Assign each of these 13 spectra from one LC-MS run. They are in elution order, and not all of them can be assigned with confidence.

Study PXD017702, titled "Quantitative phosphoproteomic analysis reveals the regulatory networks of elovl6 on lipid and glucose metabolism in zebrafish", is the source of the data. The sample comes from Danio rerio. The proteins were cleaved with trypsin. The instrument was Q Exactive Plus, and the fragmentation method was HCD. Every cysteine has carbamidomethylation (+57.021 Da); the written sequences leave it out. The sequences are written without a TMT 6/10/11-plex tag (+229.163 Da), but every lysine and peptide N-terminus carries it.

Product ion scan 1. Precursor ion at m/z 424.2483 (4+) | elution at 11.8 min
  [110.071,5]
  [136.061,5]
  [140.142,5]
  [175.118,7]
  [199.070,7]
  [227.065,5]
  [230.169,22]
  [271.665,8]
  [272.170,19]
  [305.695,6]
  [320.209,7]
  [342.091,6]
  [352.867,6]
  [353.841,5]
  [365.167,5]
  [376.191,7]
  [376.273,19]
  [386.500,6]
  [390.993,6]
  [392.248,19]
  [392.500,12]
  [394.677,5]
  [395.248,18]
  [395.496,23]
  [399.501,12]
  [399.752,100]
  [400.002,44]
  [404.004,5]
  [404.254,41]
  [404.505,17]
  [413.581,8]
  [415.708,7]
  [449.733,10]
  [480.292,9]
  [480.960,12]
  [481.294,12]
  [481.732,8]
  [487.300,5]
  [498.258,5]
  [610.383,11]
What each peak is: 110.071 is immonium H; 230.169 is cleaved tag; 271.665 is b(3)-H3PO4++; 305.695 is y(3)++; 376.273 is y(1)+; 399.752 is precursor-H3PO4++++; 400.002 is precursor-H3PO4++++ M+1; 610.383 is y(3)+
Best hit: RSS(ph)SKPHK (about even, 40%); RS(ph)SSKPHK (less likely, 35%); RSSS(ph)KPHK (less likely, 10%)
Observed mass: 1692.964 Da

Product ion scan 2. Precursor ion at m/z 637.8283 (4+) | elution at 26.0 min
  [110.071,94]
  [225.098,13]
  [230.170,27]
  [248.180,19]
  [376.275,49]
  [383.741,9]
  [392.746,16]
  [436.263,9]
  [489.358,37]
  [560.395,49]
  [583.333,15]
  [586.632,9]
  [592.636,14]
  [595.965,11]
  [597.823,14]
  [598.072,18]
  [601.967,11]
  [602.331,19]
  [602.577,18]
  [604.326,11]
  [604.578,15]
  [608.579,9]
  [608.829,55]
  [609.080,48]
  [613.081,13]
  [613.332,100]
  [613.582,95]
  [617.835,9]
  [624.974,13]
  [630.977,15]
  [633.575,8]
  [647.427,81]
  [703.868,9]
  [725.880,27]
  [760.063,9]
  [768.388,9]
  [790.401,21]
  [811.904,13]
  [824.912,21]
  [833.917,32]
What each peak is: 110.071 is immonium H; 225.098 is int. SH; 230.170 is cleaved tag; 376.275 is y(1)+; 383.741 is y(5)-H2O++; 392.746 is y(5)++; 436.263 is y(6)++; 489.358 is y(2)+; 560.395 is y(3)+; 583.333 is b(6)++; 613.332 is precursor-H3PO4++++; 613.582 is precursor-H3PO4++++ M+1; 633.575 is precursor-NH3++++; 647.427 is y(4)+; 725.880 is b(9)-H3PO4++; 833.917 is b(11)-H3PO4++
Best hit: FTSNEKTS(ph)DESHSAIK (about even, 60%); FTSNEKT(ph)SDESHSAIK (less likely, 15%); FTS(ph)NEKTSDESHSAIK (less likely, 15%); FT(ph)SNEKTSDESHSAIK (less likely, 10%)
Observed mass: 2547.284 Da

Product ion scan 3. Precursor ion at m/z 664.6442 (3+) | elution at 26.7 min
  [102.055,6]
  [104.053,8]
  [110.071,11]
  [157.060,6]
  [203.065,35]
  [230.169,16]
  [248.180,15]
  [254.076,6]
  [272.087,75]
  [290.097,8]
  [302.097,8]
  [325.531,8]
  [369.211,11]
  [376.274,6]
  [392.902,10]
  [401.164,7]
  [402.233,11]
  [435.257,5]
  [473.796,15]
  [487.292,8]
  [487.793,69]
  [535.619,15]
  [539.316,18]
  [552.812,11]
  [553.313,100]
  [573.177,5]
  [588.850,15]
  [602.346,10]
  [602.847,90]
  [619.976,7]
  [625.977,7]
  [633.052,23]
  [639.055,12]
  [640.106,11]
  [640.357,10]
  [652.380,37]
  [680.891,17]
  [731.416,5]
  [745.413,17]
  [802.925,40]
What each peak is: 102.055 is immonium E; 104.053 is immonium M; 110.071 is immonium H; 203.065 is y(2)-H3PO4+; 230.169 is cleaved tag; 290.097 is y(3)-H3PO4+; 302.097 is int. GED; 401.164 is int. VGED; 487.793 is b(4)++; 553.313 is b(5)++; 602.847 is b(6)++; 652.380 is b(7)++; 680.891 is b(8)++; 745.413 is b(9)++; 802.925 is b(10)++
Best hit: KYSHMVVGEDSS(ph)D (highly likely, 95%); KYSHMVVGEDS(ph)SD (less likely, 5%)
Bond coverage: 7 of 12; Observed mass: 1990.911 Da

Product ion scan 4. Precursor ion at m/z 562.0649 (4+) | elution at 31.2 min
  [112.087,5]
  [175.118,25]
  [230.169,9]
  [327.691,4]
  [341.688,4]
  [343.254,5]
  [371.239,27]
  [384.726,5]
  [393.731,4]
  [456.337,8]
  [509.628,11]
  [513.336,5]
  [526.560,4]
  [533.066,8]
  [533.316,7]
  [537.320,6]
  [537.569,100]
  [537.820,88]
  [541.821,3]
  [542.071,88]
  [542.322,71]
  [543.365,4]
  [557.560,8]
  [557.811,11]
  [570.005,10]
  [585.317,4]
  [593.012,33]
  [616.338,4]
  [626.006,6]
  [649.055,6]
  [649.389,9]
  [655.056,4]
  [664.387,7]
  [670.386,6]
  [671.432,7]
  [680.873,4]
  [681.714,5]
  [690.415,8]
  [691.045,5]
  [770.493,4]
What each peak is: 112.087 is immonium R-NH3; 175.118 is y(1)+; 230.169 is cleaved tag; 343.254 is b(1)+; 371.239 is y(3)+; 384.726 is y(7)-H3PO4++; 456.337 is b(2)+; 513.336 is b(7)++; 537.569 is precursor-H3PO4++++; 537.820 is precursor-H3PO4++++ M+1; 543.365 is b(3)+; 557.560 is precursor-H2O++++; 557.811 is precursor-NH3++++; 570.005 is b(13)+++; 671.432 is b(4)+; 690.415 is b(10)++; 691.045 is b(16)+++; 770.493 is b(5)+
Best hit: LLSQVVRPQETARS(ph)PVR (highly likely, 95%)
Bond coverage: 10 of 16; Observed mass: 2244.230 Da

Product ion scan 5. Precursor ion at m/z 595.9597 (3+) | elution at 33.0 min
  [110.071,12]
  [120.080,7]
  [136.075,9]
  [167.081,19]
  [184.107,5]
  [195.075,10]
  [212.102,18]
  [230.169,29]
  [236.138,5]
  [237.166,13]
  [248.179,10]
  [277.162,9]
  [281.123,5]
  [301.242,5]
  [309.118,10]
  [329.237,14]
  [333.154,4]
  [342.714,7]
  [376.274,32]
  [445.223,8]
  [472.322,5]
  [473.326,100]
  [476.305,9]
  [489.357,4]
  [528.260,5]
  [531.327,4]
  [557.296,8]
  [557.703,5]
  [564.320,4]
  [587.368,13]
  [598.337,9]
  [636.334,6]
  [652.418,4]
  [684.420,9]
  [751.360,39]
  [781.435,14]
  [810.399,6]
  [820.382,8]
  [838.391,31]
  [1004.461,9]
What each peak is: 120.080 is immonium F; 184.107 is int. PN-CO; 212.102 is int. PN; 230.169 is cleaved tag; 237.166 is y(2)++; 301.242 is a(1)+; 329.237 is b(1)+; 342.714 is y(4)++; 376.274 is y(1)+; 473.326 is y(2)+; 476.305 is b(2)+; 587.368 is y(3)+; 636.334 is b(3)+; 684.420 is y(4)+; 751.360 is b(4)+; 810.399 is a(5)+; 820.382 is b(5)-H2O+; 838.391 is b(5)+; 1004.461 is b(7)-H3PO4+
Best hit: VFCDSPS(ph)PNPK (almost certain, 98%)
Bond coverage: 9 of 10; Observed mass: 1784.857 Da

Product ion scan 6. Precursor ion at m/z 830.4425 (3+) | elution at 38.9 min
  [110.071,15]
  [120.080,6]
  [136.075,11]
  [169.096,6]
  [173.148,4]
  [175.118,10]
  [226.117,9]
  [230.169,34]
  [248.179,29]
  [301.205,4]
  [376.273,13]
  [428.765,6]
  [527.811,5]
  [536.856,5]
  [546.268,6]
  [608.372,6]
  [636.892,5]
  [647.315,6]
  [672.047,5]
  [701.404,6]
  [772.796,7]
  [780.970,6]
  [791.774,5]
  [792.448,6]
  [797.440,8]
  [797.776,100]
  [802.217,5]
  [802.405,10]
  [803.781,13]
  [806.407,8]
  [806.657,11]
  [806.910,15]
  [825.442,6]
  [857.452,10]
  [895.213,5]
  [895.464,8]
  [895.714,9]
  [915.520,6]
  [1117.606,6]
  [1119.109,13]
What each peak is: 136.075 is immonium Y; 175.118 is y(1)+; 230.169 is cleaved tag; 301.205 is b(1)+; 636.892 is y(10)++; 701.404 is b(5)+; 797.776 is precursor-H3PO4+++; 915.520 is y(9)+
Best hit: ALESAY(ph)GSEKPSLTSAAIR (about even, 45%); ALESAYGS(ph)EKPSLTSAAIR (less likely, 25%); ALES(ph)AYGSEKPSLTSAAIR (less likely, 10%)
Observed mass: 2488.306 Da

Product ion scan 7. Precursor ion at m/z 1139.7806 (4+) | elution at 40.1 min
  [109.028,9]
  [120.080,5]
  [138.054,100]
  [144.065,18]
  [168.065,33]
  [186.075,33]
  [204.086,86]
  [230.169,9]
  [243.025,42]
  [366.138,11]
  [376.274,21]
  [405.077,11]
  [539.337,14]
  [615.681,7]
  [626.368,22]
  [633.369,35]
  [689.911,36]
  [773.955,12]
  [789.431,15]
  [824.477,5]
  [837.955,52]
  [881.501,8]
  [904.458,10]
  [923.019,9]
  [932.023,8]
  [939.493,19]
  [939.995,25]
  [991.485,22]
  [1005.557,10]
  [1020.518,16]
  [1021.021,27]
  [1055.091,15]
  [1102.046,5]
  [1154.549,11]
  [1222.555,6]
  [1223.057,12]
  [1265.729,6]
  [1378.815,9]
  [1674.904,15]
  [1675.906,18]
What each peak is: 120.080 is immonium F; 230.169 is cleaved tag; 376.274 is y(1)+; 539.337 is y(2)+; 626.368 is y(3)+; 633.369 is b(7)++; 689.911 is b(8)++; 773.955 is b(10)++; 789.431 is y(4)+; 824.477 is b(11)++; 881.501 is b(12)++; 904.458 is y(5)+; 923.019 is b(13)-H2O++; 932.023 is b(13)++; 991.485 is y(6)+; 1005.557 is b(14)++; 1055.091 is b(15)++; 1154.549 is y(7)+; 1265.729 is b(7)+; 1378.815 is b(8)+
Best hit: KHQAVQDLPATNTFVGTGDNNS(ph)TGS(ph)DQYSDYSYK (less likely, 30%); KHQAVQDLPATNTFVGTGDNNST(ph)GS(ph)DQYSDYSYK (less likely, 15%); KHQAVQDLPATNTFVGT(ph)GDNNSTGS(ph)DQYSDYSYK (less likely, 10%); KHQAVQDLPATNTFVGT(ph)GDNNS(ph)TGSDQYSDYSYK (less likely, 10%)
Observed mass: 4555.093 Da

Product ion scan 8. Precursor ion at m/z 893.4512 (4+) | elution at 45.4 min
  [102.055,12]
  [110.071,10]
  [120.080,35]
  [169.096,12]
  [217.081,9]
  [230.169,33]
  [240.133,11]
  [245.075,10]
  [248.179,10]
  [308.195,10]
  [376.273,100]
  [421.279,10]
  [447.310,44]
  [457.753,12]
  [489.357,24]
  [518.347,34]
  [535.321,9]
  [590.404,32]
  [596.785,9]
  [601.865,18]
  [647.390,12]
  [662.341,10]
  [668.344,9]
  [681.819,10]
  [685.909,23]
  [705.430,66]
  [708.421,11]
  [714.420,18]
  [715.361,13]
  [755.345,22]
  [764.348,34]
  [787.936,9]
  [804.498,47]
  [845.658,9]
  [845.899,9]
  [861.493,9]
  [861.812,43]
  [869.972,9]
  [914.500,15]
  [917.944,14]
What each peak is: 102.055 is immonium E; 110.071 is immonium H; 217.081 is int. SE; 230.169 is cleaved tag; 308.195 is int. PPL; 376.273 is y(1)+; 421.279 is int. PPLL; 457.753 is b(6)-H3PO4++; 489.357 is y(2)+; 535.321 is int. PPLLN; 590.404 is y(3)+; 596.785 is b(8)-H2O++; 705.430 is y(4)+; 708.421 is b(4)+; 715.361 is b(11)-H3PO4++; 755.345 is b(11)-H2O++; 764.348 is b(11)++; 804.498 is y(5)+; 914.500 is b(6)-H3PO4+; 917.944 is b(14)++
Best hit: VELHHS(ph)PTSTEPPLLNSEM(ox)DNLVDTLK (highly likely, 90%)
Bond coverage: 8 of 26; Observed mass: 3569.776 Da

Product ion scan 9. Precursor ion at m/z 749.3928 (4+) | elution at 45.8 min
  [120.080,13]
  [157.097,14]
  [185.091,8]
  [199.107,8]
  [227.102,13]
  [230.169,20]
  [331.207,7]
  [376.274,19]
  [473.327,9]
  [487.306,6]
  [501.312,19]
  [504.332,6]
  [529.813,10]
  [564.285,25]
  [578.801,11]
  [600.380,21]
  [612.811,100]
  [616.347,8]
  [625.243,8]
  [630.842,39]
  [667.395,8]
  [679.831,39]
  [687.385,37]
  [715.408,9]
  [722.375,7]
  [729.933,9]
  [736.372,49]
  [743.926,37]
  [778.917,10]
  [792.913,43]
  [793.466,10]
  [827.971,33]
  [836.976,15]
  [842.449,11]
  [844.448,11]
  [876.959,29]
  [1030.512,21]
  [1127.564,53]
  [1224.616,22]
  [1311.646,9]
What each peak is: 157.097 is int. VG; 185.091 is int. SP; 230.169 is cleaved tag; 331.207 is y(3)+; 501.312 is y(5)+; 529.813 is b(6)-H3PO4++; 564.285 is y(11)++; 578.801 is b(6)++; 600.380 is y(6)+; 612.811 is y(12)++; 625.243 is int. PPGEED; 630.842 is b(8)-H3PO4++; 679.831 is b(8)++; 687.385 is b(9)-H3PO4++; 715.408 is y(7)+; 736.372 is b(9)++; 743.926 is b(10)-H3PO4++; 792.913 is b(10)++; 793.466 is b(11)-H3PO4++; 836.976 is b(12)-H3PO4++; 842.449 is b(11)++; 844.448 is y(8)+; 876.959 is b(12)-H2O++; 1030.512 is y(10)+; 1127.564 is y(11)+; 1224.616 is y(12)+; 1311.646 is y(13)+
Best hit: S(ph)LSKSDSDLLVSPPGEEDVGLVGR (about even, 60%); SLS(ph)KSDSDLLVSPPGEEDVGLVGR (less likely, 20%); SLSKS(ph)DSDLLVSPPGEEDVGLVGR (less likely, 15%)
Observed mass: 2993.542 Da

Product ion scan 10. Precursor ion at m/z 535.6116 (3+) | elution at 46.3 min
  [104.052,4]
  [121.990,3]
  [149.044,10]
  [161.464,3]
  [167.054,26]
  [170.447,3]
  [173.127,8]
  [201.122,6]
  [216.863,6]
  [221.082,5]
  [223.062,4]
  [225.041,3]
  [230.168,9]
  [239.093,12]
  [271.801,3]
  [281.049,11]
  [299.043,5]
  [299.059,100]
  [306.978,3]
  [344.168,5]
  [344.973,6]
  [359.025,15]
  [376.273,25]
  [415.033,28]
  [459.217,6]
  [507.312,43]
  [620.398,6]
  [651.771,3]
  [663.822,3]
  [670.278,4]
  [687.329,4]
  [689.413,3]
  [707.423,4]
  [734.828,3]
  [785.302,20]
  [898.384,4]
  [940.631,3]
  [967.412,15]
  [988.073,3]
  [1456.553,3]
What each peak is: 104.052 is immonium M; 230.168 is cleaved tag; 376.273 is y(1)+; 459.217 is b(2)-H3PO4+; 507.312 is y(2)+; 620.398 is y(3)+; 670.278 is b(3)+; 687.329 is b(4)-H3PO4+; 689.413 is y(4)-H2O+; 707.423 is y(4)+; 785.302 is b(4)+; 898.384 is b(5)+; 967.412 is b(6)-H2O+
Best hit: S(ph)CLDLSLMK (almost certain, 99%)
Bond coverage: 6 of 8; Observed mass: 1603.813 Da

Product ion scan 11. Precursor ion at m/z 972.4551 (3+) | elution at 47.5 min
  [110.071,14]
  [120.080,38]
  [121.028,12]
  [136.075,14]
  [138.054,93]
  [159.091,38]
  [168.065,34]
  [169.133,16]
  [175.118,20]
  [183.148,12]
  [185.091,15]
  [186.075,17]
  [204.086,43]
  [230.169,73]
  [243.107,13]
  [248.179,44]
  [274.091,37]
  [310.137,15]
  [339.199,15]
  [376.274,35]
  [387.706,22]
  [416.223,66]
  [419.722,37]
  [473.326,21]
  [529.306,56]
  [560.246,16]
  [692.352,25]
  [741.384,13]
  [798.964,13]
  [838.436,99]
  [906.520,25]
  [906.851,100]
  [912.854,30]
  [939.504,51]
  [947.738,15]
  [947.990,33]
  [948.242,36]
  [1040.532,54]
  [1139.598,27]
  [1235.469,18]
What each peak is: 120.080 is immonium F; 159.091 is immonium W; 175.118 is y(1)+; 230.169 is cleaved tag; 243.107 is int. QN; 310.137 is int. PPD; 416.223 is y(4)+; 419.722 is y(8)++; 529.306 is y(5)+; 692.352 is b(4)+; 741.384 is y(7)+; 838.436 is y(8)+; 1040.532 is y(10)+; 1139.598 is y(11)+; 1235.469 is b(9)+
Best hit: SFNNS(ph)SSSDLQNWVTTPPDIPGSR (about even, 60%); SFNNSS(ph)SSDLQNWVTTPPDIPGSR (less likely, 20%)
Observed mass: 2914.343 Da

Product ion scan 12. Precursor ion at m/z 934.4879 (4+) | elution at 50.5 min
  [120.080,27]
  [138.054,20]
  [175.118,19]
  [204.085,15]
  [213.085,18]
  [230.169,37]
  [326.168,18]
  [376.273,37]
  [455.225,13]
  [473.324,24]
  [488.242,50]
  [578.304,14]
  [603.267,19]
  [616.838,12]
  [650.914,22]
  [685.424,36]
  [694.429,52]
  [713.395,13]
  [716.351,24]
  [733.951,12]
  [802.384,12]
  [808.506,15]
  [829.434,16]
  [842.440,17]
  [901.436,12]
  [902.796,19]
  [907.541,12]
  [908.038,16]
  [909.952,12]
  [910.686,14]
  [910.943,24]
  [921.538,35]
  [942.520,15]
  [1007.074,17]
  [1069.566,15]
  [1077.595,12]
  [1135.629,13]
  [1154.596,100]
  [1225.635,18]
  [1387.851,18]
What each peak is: 175.118 is y(1)+; 213.085 is int. PD; 230.169 is cleaved tag; 326.168 is int. PDL; 455.225 is int. PPPY; 488.242 is y(4)+; 603.267 is y(5)+; 650.914 is b(10)++; 685.424 is b(11)-H2O++; 694.429 is b(11)++; 716.351 is y(6)+; 733.951 is b(12)-H2O++; 829.434 is y(7)+; 921.538 is b(15)++; 942.520 is y(8)+; 1154.596 is y(10)+; 1225.635 is y(11)+; 1387.851 is b(11)+
Best hit: VGPRPPLILQSPPPYTS(ph)PSDTAPDLLLDSPER (about even, 45%); VGPRPPLILQSPPPYTSPS(ph)DTAPDLLLDSPER (less likely, 20%); VGPRPPLILQSPPPYTSPSDT(ph)APDLLLDSPER (less likely, 10%); VGPRPPLILQSPPPYT(ph)SPSDTAPDLLLDSPER (less likely, 5%)
Observed mass: 3733.922 Da

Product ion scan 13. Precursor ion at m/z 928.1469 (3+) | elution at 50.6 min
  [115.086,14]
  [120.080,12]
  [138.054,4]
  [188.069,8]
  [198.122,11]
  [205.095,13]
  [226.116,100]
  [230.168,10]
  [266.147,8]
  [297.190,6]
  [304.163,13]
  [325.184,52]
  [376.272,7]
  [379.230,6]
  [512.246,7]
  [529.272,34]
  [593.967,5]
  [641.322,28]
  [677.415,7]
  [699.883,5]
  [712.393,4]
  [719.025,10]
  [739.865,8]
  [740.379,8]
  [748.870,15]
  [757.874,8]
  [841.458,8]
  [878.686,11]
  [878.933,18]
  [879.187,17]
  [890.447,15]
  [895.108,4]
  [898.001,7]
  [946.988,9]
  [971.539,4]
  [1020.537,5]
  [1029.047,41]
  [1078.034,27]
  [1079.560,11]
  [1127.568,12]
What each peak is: 120.080 is immonium F; 205.095 is y(1)+; 230.168 is cleaved tag; 266.147 is int. PPA; 304.163 is y(2)+; 325.184 is int. VPQ; 379.230 is int. PPAL; 512.246 is y(4)-NH3+; 529.272 is y(4)+; 641.322 is int. PPALFD; 748.870 is b(9)-H2O++; 757.874 is b(9)++; 841.458 is b(12)-H3PO4++; 898.001 is b(13)-H3PO4++; 946.988 is b(13)++; 971.539 is b(14)-H3PO4++; 1029.047 is b(15)-H3PO4++; 1078.034 is b(15)++; 1127.568 is b(16)++
Best hit: RKSDASETT(ph)PPALFDVPQVW (about even, 60%); RKSDAS(ph)ETTPPALFDVPQVW (less likely, 15%); RKSDASET(ph)TPPALFDVPQVW (less likely, 10%)
Observed mass: 2781.419 Da